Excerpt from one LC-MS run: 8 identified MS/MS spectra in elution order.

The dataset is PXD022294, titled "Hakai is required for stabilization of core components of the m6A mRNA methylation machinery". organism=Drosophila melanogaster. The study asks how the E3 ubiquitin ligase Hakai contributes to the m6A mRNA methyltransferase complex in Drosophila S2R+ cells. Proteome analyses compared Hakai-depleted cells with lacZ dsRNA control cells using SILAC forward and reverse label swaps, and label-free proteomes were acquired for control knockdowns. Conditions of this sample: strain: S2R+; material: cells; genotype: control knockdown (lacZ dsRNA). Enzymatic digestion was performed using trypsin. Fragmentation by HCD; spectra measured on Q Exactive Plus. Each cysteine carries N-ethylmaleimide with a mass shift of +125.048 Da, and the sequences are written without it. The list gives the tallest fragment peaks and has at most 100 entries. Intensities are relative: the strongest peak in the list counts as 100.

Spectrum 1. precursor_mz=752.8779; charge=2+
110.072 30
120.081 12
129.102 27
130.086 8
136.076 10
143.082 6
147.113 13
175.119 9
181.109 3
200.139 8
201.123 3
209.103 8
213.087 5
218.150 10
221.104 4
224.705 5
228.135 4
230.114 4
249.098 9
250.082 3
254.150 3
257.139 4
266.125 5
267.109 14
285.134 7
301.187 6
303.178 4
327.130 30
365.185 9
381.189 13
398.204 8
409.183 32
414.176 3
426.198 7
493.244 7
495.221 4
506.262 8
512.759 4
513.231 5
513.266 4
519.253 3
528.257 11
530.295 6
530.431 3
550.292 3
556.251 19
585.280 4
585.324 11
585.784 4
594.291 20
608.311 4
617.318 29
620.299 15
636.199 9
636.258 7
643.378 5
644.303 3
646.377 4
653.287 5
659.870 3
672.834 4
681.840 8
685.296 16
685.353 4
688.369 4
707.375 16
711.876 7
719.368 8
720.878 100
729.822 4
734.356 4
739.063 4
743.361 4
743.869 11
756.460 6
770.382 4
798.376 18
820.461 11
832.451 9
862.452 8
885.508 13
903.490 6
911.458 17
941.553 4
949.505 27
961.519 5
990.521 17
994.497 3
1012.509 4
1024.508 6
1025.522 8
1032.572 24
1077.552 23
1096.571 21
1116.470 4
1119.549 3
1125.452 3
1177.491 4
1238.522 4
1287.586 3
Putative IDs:
#1 AAEHFEIITQM(+15.99)AK, probability 0.99
Molecular formula: C66H105N17O21S
Monoisotopic mass: 1503.7392 Da
Precursor error: +1.4 ppm
Observed mass: 1503.741 Da
Explained peaks: 720.878 -> p-CH4SO^2 | 409.183 -> b4 | 110.072 -> imm(H) | 617.318 -> y10^2 | 949.505 -> y8 | 129.102 -> y1-H2O | 1032.572 -> y9-CH4SO | 1096.571 -> y9 | 594.291 -> y5 | 556.251 -> b5 | 798.376 -> b7 | 911.458 -> b8 | 685.296 -> b6 | 707.375 -> y6 | 885.508 -> y8-CH4SO | 147.113 -> y1 | 381.189 -> a4 | 120.081 -> imm(F) | 743.869 -> p-H2O^2 | 528.257 -> a5 | 820.461 -> y7 | 218.150 -> y2 | 365.185 -> y3 | 130.086 -> y1-NH3 | 200.139 -> y2-H2O | 681.840 -> y11^2 | 493.244 -> y4 | 530.295 -> y5-CH4SO | 301.187 -> y3-CH4SO | 756.460 -> y7-CH4SO | 143.082 -> b2 | 643.378 -> y6-CH4SO | 672.834 -> y11-H2O^2 | 608.311 -> y10-H2O^2 | 1012.509 -> b9 | 770.382 -> a7 | 994.497 -> b9-H2O | 414.176 -> internal-EHF | 201.123 -> y2-NH3 | 644.303 -> b11^2

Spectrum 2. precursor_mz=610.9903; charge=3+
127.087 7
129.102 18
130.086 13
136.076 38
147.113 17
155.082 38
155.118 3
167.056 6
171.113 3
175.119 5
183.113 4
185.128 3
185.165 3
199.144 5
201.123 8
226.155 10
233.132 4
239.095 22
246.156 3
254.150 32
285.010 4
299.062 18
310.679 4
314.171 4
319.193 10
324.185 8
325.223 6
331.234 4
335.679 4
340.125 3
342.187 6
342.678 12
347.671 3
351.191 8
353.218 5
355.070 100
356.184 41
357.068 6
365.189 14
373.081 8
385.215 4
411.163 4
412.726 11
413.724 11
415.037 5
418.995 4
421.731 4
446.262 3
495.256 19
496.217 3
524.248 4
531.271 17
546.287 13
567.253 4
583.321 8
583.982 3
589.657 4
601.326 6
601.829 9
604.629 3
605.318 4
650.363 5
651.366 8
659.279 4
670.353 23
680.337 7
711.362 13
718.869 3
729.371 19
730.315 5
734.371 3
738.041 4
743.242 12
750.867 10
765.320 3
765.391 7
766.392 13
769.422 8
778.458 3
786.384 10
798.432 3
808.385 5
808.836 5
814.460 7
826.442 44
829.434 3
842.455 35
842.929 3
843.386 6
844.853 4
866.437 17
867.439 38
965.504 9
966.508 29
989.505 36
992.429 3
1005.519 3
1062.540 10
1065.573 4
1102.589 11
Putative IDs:
#1 M(+15.99)LRNPTLYGVSHDAIK, probability 0.99
Molecular formula: C80H131N23O24S
Monoisotopic mass: 1829.9458 Da
Precursor error: +1.8 ppm
Protein's organism: Drosophila melanogaster
Observed mass: 1829.949 Da
Explained peaks: 826.442 -> y8 | 356.184 -> b6-H2O^2 | 136.076 -> imm(Y) | 989.505 -> y9 | 842.455 -> b7 | 670.353 -> y6 | 495.256 -> y9^2 | 729.371 -> b6 | 129.102 -> y1-H2O | 147.113 -> y1 | 531.271 -> b4 | 365.189 -> b6^2 | 130.086 -> y1-NH3 | 711.362 -> b6-H2O | 413.724 -> y8^2 | 1102.589 -> y10 | 412.726 -> b7-H2O^2 | 750.867 -> b13^2 | 1062.540 -> b9 | 786.384 -> b14^2 | 769.422 -> y7 | 583.321 -> y5 | 814.460 -> a7 | 605.318 -> p-NH3^3 | 411.163 -> internal-SHDA | 335.679 -> y6^2 | 331.234 -> y3 | 233.132 -> a2 | 589.657 -> p-CH4SO^3 | 385.215 -> y7^2 | 421.731 -> b7^2 | 1005.519 -> b8 | 185.128 -> internal-AI | 842.929 -> b15^2 | 446.262 -> y4 | 778.458 -> b7-CH4SO | 340.125 -> internal-SHD

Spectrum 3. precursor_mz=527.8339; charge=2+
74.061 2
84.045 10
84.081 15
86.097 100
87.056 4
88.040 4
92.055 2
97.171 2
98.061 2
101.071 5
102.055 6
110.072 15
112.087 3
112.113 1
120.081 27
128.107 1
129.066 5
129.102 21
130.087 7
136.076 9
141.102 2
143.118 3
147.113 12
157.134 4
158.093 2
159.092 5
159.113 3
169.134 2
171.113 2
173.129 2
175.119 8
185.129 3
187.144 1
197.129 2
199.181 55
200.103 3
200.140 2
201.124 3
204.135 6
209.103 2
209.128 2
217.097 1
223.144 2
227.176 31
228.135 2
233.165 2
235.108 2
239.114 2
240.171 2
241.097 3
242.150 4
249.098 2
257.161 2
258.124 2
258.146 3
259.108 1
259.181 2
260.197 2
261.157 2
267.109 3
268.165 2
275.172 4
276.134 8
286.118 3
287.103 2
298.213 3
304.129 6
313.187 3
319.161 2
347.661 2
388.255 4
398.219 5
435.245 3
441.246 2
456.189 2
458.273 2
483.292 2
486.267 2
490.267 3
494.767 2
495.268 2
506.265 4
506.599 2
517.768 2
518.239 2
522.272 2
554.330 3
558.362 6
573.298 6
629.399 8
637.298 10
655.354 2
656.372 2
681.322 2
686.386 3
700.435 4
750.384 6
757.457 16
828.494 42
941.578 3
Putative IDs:
#1 LLAGAAGLLQK, probability 0.99
Molecular formula: C48H87N13O13
Monoisotopic mass: 1053.6546 Da
Precursor error: -1.3 ppm
Observed mass: 1053.653 Da
Explained peaks: 86.097 -> imm(L/I) | 199.181 -> a2 | 828.494 -> y9 | 227.176 -> b2 | 129.102 -> y1-H2O | 757.457 -> y8 | 84.081 -> imm(K-NH3) | 147.113 -> y1 | 84.045 -> imm(Q-NH3) | 629.399 -> y6 | 130.087 -> y1-NH3 | 558.362 -> y5 | 129.066 -> internal-AG | 101.071 -> imm(Q) | 157.134 -> internal-LA-CO | 388.255 -> y3 | 700.435 -> y7 | 242.150 -> internal-LQ | 275.172 -> y2 | 143.118 -> internal-GL-CO | 313.187 -> internal-LAGA | 258.146 -> y2-NH3 | 941.578 -> y10 | 298.213 -> b3 | 554.330 -> b7 | 185.129 -> internal-LA | 200.103 -> internal-AGA | 171.113 -> internal-GL | 257.161 -> y2-H2O

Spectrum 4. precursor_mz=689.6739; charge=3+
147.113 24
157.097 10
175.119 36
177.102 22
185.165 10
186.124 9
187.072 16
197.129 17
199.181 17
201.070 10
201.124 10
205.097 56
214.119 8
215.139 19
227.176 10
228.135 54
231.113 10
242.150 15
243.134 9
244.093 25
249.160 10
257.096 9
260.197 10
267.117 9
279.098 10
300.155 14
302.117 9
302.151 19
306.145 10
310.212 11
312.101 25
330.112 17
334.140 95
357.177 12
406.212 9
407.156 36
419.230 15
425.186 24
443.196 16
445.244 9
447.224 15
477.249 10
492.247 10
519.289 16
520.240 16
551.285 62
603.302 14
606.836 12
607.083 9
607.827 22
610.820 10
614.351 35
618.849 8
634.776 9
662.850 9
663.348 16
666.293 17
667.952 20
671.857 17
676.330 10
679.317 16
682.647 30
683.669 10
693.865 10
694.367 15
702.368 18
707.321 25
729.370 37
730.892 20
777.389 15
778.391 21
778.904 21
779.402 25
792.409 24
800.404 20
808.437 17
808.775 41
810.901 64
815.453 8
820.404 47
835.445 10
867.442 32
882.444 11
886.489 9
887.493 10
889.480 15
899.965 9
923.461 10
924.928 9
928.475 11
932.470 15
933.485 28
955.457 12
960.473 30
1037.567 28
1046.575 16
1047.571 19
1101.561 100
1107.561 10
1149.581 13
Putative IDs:
#1 FGEIYDQLPDM(+15.99)KPEQLK, probability 0.99
Molecular formula: C93H143N21O30S
Monoisotopic mass: 2066.0030 Da
Precursor error: -1.5 ppm
Protein's organism: Drosophila melanogaster
Observed mass: 2066.000 Da
Explained peaks: 1101.561 -> y9 | 334.140 -> b3 | 810.901 -> y13^2 | 551.285 -> y9^2 | 205.097 -> b2 | 729.370 -> y12^2 | 407.156 -> internal-YDQ | 614.351 -> y5 | 867.442 -> y14^2 | 960.473 -> y16^2 | 1037.567 -> y9-CH4SO | 779.402 -> y13-CH4SO^2+i | 147.113 -> y1 | 177.102 -> a2 | 607.827 -> y10^2 | 778.904 -> y13-CH4SO^2 | 671.857 -> y11^2 | 520.240 -> internal-IYDQ | 663.348 -> y11-NH3^2 | 519.289 -> y9-CH4SO^2 | 419.230 -> a4 | 889.480 -> y7 | 447.224 -> b4 | 300.155 -> internal-GEI | 357.177 -> internal-DQL | 928.475 -> y16-CH4SO^2 | 260.197 -> y2 | 835.445 -> y14-CH4SO^2 | 306.145 -> a3 | 683.669 -> p-H2O^3 | 662.850 -> y11-H2O^2 | 445.244 -> y7^2
Probably co-isolated: GVADFAIVHYAGR, 2+, precursor 688.36. Ions: 157.097 -> b2 | 175.119 -> y1 | 228.135 -> b3 | 603.302 -> y5 | 702.368 -> y6 | 815.453 -> y7 | 886.489 -> y8

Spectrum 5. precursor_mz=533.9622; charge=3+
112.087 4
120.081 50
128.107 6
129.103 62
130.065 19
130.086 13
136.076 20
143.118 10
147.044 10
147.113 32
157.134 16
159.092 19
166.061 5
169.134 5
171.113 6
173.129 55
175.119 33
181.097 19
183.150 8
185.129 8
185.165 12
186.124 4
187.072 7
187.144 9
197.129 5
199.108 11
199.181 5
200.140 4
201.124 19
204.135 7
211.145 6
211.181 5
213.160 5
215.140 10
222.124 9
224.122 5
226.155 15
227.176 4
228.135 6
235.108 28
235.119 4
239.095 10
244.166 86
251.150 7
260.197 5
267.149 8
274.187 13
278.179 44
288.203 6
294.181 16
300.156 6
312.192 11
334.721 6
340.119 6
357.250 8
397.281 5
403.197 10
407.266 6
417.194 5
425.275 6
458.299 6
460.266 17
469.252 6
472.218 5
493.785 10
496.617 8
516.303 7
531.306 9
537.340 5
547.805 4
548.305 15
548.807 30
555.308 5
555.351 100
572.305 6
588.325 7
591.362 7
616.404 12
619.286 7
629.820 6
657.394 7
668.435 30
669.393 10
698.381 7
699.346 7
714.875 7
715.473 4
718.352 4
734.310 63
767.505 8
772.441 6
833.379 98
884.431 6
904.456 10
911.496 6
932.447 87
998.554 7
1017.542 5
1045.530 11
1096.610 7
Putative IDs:
#1 DFERADVVLPTIPK, probability 0.99
Molecular formula: C73H118N18O22
Monoisotopic mass: 1598.8668 Da
Precursor error: -1.3 ppm
Protein's organism: Drosophila melanogaster
Observed mass: 1598.865 Da
Explained peaks: 555.351 -> y5 | 833.379 -> b7 | 932.447 -> b8 | 244.166 -> y2 | 734.310 -> b6 | 129.103 -> y1-H2O | 120.081 -> imm(F) | 278.179 -> y5^2 | 147.113 -> y1 | 668.435 -> y6 | 235.108 -> a2 | 181.097 -> internal-PT-H2O | 294.181 -> internal-LPT-H2O | 226.155 -> y2-H2O | 130.086 -> y1-NH3 | 185.165 -> internal-VL-CO | 312.192 -> internal-LPT | 199.108 -> internal-PT | 1045.530 -> b9 | 904.456 -> a8 | 669.393 -> y12^2 | 215.140 -> internal-TI | 187.144 -> internal-TI-CO | 357.250 -> y3 | 183.150 -> internal-LP-CO | 767.505 -> y7 | 187.072 -> internal-AD | 619.286 -> b5 | 458.299 -> y4 | 211.145 -> internal-LP | 171.113 -> internal-PT-CO | 334.721 -> y6^2 | 425.275 -> y8-NH3^2 | 417.194 -> b7^2 | 472.218 -> internal-ERAD | 197.129 -> internal-TI-H2O | 213.160 -> internal-VL | 537.340 -> y5-H2O | 1017.542 -> a9 | 112.087 -> imm(R-NH3)

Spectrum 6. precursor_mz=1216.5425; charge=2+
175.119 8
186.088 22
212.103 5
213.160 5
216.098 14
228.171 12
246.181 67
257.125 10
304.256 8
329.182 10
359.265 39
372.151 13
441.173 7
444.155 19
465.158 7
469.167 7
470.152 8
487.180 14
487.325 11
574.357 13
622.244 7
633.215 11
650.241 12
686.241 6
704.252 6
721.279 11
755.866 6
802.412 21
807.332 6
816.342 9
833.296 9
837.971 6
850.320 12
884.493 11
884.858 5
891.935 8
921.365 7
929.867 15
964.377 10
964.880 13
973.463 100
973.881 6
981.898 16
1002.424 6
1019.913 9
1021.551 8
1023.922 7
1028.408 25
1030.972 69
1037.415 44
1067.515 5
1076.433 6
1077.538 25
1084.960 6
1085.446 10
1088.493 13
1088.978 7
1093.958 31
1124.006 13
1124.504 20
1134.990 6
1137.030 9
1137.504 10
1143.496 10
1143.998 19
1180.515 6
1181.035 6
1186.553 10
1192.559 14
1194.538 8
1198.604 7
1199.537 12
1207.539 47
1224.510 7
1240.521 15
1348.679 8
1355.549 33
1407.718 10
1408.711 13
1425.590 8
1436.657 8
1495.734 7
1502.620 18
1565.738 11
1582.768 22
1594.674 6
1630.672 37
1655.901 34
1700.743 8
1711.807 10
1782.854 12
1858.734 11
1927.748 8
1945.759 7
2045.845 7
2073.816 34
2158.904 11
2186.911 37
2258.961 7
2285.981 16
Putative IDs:
#1 ANADDYAESFRDFQCSQIVK, probability 0.99
Molecular formula: C105H154N28O37S
Monoisotopic mass: 2431.0750 Da
Precursor error: -1.9 ppm
Protein's organism: Drosophila melanogaster
Observed mass: 2431.070 Da
Explained peaks: 973.463 -> y15^2 | 1030.972 -> y16^2 | 246.181 -> y2 | 1207.539 -> p-H2O^2 | 1037.415 -> b17^2 | 359.265 -> y3 | 1630.672 -> b14 | 2186.911 -> b18 | 2073.816 -> b17 | 1355.549 -> b12 | 1093.958 -> b18^2 | 1028.408 -> b17-H2O^2 | 1077.538 -> y8 | 1582.768 -> y12 | 186.088 -> b2 | 802.412 -> y6 | 1124.504 -> y18^2+i | 444.155 -> internal-QCS | 1143.998 -> b19^2+i | 1502.620 -> b13 | 2285.981 -> b19 | 929.867 -> b15^2 | 1240.521 -> b11 | 1192.559 -> y9 | 216.098 -> internal-SQ | 487.180 -> b5 | 1124.006 -> y18^2 | 964.880 -> b16-NH3^2 | 1088.493 -> y17^2 | 574.357 -> y5 | 372.151 -> b4 | 1782.854 -> y14 | 850.320 -> b8 | 228.171 -> y2-H2O | 650.241 -> b6 | 633.215 -> b6-NH3 | 1858.734 -> b15 | 1565.738 -> y12-NH3 | 2158.904 -> a18 | 721.279 -> b7 | 487.325 -> y4 | 329.182 -> internal-SQI | 257.125 -> b3 | 1711.807 -> y13 | 1143.496 -> b19^2 | 1085.446 -> b18-NH3^2 | 964.377 -> b16-H2O^2 | 833.296 -> b8-NH3 | 1927.748 -> b16-H2O | 470.152 -> b5-NH3 | 1348.679 -> y10 | 891.935 -> y14^2 | 465.158 -> internal-ADDY | 1945.759 -> b16 | 921.365 -> b15-NH3^2 | 622.244 -> a6 | 1495.734 -> y11 | 469.167 -> b5-H2O | 1084.960 -> b18-H2O^2 | 1181.035 -> y19^2 | 807.332 -> b14-NH3^2 | 704.252 -> b7-NH3 | 1134.990 -> b19-NH3^2 | 213.160 -> internal-IV

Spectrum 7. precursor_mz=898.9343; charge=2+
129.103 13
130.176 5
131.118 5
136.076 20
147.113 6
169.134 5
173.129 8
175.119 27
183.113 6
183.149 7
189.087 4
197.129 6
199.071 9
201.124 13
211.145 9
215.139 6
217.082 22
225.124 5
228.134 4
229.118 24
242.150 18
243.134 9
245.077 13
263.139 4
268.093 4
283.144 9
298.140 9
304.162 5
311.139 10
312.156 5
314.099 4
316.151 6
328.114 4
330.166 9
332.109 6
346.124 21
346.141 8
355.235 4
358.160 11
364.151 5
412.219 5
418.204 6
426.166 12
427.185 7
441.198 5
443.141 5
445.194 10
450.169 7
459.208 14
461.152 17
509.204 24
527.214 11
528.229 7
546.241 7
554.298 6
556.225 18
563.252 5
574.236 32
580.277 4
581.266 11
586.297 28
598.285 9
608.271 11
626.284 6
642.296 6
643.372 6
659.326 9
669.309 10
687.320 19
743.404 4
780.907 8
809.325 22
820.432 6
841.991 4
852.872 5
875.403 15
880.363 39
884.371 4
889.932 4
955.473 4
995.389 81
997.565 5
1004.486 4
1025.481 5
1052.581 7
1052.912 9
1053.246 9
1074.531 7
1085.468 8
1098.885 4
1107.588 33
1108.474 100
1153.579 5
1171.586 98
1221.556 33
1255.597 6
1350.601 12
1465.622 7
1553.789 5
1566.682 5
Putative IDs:
#1 YFDTVPPATAM(+15.99)CVLK, probability 0.90
Molecular formula: C82H125N17O24S2
Monoisotopic mass: 1795.8525 Da
Precursor error: +0.9 ppm
Protein's organism: Drosophila melanogaster
Observed mass: 1795.854 Da
Explained peaks: 1171.586 -> y10 | 1107.588 -> y10-CH4SO | 586.297 -> y10^2 | 509.204 -> b4-H2O | 136.076 -> imm(Y) | 129.103 -> y1-H2O | 426.166 -> b3 | 527.214 -> b4 | 608.271 -> b5-H2O | 311.139 -> b2 | 283.144 -> a2 | 298.140 -> internal-DTV-H2O | 598.285 -> a5 | 346.141 -> internal-FDT-H2O | 1074.531 -> y9 | 554.298 -> y10-CH4SO^2 | 626.284 -> b5 | 316.151 -> internal-DTV | 147.113 -> y1 | 364.151 -> internal-FDT | 1153.579 -> y10-H2O | 889.932 -> p-H2O^2
Probably co-isolated: LDTDEIIDACYNER, 2+, precursor 897.89. Ions: 175.119 -> y1 | 229.118 -> b2 | 304.162 -> y2 | 330.166 -> b3 | 418.204 -> y3 | 445.194 -> b4 | 574.236 -> b5 | 581.266 -> y4 | 687.320 -> b6 | 809.325 -> y5 | 880.363 -> y6 | 995.389 -> y7 | 1108.474 -> y8 | 1221.556 -> y9 | 1350.601 -> y10 | 1465.622 -> y11 | 1566.682 -> y12

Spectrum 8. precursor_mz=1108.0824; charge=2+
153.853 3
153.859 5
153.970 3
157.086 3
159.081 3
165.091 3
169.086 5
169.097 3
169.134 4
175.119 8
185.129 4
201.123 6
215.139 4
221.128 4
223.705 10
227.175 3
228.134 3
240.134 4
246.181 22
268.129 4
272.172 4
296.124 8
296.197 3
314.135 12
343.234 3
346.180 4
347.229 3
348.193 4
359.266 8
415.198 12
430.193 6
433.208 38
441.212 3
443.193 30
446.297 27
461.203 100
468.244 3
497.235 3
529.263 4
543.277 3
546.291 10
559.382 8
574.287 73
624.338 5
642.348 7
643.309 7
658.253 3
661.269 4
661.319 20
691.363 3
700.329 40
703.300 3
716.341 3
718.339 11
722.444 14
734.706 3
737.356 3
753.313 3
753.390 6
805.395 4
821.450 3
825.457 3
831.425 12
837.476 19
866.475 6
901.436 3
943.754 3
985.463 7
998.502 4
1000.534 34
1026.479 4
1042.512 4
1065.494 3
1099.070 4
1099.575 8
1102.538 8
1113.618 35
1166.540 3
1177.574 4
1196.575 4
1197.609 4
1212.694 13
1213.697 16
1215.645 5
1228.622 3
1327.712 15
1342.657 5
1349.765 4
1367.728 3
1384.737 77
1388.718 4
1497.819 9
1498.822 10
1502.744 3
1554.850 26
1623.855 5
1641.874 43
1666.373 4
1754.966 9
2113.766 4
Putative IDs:
#1 (-17.03)-QTTFLSGLGDVLYDYLSIVK, probability 0.99
Molecular formula: C104H159N21O32
Monoisotopic mass: 2214.1460 Da
Precursor error: +1.9 ppm
Protein's organism: Drosophila melanogaster
Observed mass: 2214.150 Da
Explained peaks: 461.203 -> b4 | 1384.737 -> y12 | 574.287 -> b5 | 1641.874 -> y15 | 700.329 -> b7-H2O | 433.208 -> a4 | 1113.618 -> y9 | 1000.534 -> y8 | 443.193 -> b4-H2O | 446.297 -> y4 | 1554.850 -> y14 | 246.181 -> y2 | 661.319 -> b6 | 837.476 -> y7 | 1213.697 -> y10+i | 1327.712 -> y11 | 722.444 -> y6 | 1212.694 -> y10 | 314.135 -> b3 | 831.425 -> b8 | 718.339 -> b7 | 546.291 -> a5 | 1498.822 -> y13+i | 1754.966 -> y16 | 1497.819 -> y13 | 1099.575 -> p-NH3^2 | 559.382 -> y5 | 1102.538 -> b11 | 359.266 -> y3 | 296.124 -> b3-H2O | 985.463 -> b10-H2O | 643.309 -> b6-H2O | 201.123 -> internal-LS | 1623.855 -> y15-H2O | 1197.609 -> b12-H2O | 1099.070 -> p-H2O^2 | 348.193 -> internal-FLS | 228.134 -> internal-GLG